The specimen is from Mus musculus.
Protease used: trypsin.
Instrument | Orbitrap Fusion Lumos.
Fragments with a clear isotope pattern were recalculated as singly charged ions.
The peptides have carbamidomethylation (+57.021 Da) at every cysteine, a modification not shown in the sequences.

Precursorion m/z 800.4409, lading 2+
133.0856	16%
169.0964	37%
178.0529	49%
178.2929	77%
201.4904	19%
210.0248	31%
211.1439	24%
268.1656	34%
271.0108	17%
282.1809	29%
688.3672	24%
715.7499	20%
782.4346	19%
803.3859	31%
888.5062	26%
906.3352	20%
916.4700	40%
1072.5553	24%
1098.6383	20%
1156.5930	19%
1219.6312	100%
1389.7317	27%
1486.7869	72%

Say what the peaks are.
688.37 is y6; 803.39 is y7 +D; 916.47 is y8 +I; 1072.56 is y9 +K[+27.9949]; 1219.63 is y10 +F; 1389.73 is y12 +AV; 1486.79 is y13 +P; 211.14 is b2 +IP; 282.18 is b3 +A; 169.10 is int. PA; 268.17 is int. PAV

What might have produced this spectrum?
IPAVFK[+27.9949]IDALNENK (0.90)

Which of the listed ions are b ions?
b2 and b3.